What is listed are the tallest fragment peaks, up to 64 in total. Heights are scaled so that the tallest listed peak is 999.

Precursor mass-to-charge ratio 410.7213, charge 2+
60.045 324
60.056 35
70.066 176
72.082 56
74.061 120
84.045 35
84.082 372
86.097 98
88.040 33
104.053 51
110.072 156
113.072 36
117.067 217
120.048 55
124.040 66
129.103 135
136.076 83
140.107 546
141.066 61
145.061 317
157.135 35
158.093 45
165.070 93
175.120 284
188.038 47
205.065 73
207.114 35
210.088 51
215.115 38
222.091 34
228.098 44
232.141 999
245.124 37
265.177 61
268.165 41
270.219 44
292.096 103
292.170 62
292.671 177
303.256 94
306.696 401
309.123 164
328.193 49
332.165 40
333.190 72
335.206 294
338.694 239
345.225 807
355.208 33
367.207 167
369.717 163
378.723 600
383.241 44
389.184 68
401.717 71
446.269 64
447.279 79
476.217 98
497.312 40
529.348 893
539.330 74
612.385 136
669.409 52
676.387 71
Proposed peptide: SGM(ox)K(prop)IGR, probability 0.90
PTMs: oxidation on M3 and propionylation on K4
Chemical formula: C33H61N11O11S
Calculated mass: 819.4273 Da
Error: +0.9 ppm
Matched intensity: 65%
Cleavages seen: 6 of 6
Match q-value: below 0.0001
Protein match: Small ribosomal subunit protein uS11 (RPS14, P62263)
Residues: 122-128
Order taken from the database: none
Matched peaks: 175.120 is y1+, 232.141 is y2+, 345.225 is y3+, 529.348 is y4+, 265.177 is y4++, 676.387 is y5+, 338.694 is y5++, 367.207 is y6++, 145.061 is b2+, 292.096 is b3+, 476.217 is b4+, 158.093 is y1-NH3+, 215.115 is y2-NH3+, 612.385 is y5-CH4SO+, 306.696 is y5-CH4SO++, 669.409 is y6-CH4SO+, 335.206 is y6-CH4SO++, 228.098 is b3-CH4SO+, 60.045 is a1+, 117.067 is a2+, 378.723 is p-CH4SO++, 401.717 is p-H2O++, 205.065 is int. GM(ox), 332.165 is int. M(ox)K(prop), 389.184 is int. GM(ox)K(prop), 86.097 is L/I immonium, 104.053 is M immonium

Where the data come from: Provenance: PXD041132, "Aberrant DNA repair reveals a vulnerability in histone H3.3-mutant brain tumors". Sample organism: Homo sapiens. Sample details: strain: U2OS; material: cells (histone gel bands from total extract). Protein digestion was performed with trypsin. Run on Q Exactive HF, fragmented with HCD.